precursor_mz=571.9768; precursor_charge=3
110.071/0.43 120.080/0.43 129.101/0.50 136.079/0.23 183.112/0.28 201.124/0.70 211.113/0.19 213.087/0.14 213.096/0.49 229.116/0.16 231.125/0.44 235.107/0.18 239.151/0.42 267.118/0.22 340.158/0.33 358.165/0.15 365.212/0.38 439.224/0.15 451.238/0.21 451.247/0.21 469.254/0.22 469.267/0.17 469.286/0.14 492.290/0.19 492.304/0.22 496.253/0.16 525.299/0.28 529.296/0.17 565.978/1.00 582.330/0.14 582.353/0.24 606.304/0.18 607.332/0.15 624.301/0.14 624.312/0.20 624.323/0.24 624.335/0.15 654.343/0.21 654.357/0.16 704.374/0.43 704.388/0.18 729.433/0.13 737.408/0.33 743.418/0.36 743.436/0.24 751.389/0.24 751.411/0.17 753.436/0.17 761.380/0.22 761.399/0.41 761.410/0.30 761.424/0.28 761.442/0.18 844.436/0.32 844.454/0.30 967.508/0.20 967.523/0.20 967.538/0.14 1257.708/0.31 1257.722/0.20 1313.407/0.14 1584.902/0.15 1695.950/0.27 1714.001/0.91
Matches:
  EVEVKSVVDFIQKHG | very strong, 99%
Modifications: none; Elemental formula: C77H124N20O24; Mass error: -0.7 ppm; Intensity explained: 40%; Backbone bonds with an ion: 9 of 14; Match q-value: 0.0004; From protein: Carboxypeptidase A4 (CPA4, Q9UI42); Location: 285-299; Neutral mass: 1712.909 Da
Matched peaks: imm(H) at 110.071 | imm(F) at 120.080 | a2 at 201.124 | b2-H2O at 211.113 | y2 at 213.096 | b2 at 229.116 | b3-H2O at 340.158 | b3 at 358.165 | y6^2 at 365.212 | b4-H2O at 439.224 | y4-H2O at 451.247 | y4 at 469.254 | parent-H2O^3 at 565.978 | y5 at 582.330 | b6-H2O at 654.343 | y6 at 729.433 | y13^2 at 743.418 | b13^2 at 751.411 | b7-H2O at 753.436 | y7 at 844.436 | b9-H2O at 967.508 | y11 at 1257.708 | y14 at 1584.902

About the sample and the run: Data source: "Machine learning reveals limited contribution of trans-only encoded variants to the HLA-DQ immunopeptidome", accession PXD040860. The sample derives from Homo sapiens. Note that the peptides were measured with no protease digestion. The mass spectrometer was TripleTOF 5600.